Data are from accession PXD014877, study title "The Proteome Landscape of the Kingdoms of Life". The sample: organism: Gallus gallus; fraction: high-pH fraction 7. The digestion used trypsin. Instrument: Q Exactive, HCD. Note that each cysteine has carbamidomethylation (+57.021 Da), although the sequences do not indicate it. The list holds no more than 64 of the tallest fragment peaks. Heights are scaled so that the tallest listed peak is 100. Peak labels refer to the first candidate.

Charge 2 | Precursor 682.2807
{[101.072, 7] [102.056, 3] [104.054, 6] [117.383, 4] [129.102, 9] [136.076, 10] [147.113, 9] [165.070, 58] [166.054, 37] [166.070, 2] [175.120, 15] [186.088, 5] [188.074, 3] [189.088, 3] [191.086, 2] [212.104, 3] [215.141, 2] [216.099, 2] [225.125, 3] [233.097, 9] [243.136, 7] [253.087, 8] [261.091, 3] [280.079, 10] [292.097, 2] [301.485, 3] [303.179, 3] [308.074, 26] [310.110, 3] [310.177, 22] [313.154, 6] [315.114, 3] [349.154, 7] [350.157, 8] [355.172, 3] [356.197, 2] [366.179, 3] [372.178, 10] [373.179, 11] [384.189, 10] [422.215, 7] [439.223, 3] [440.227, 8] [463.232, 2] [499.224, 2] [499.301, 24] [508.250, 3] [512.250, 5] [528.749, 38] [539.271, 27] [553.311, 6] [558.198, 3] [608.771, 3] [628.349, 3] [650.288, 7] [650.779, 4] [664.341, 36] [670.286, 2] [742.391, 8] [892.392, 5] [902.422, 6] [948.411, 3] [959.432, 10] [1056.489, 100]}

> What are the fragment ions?
175.120 y1, 303.179 y2, 499.301 y4, 628.349 y5, 742.391 y6, 902.422 y7, 959.432 y8, 1056.489 y9, 528.749 y9²⁺, 608.771 y10²⁺, 308.074 b2, 280.079 a2, 650.288 prec-CH4SO²⁺, 315.114 internal CPG, 558.198 internal PGCNE, 101.072 immonium Q, 102.056 immonium E, 104.054 immonium M

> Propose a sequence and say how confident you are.
M(+15.99)CPGCNEPVQR
Confidence in the match: secure, 99%
Runners-up: -

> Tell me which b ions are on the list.
b2.

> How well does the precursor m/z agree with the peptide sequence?
Error in ppm: -0.8 (calculated m/z 682.2812).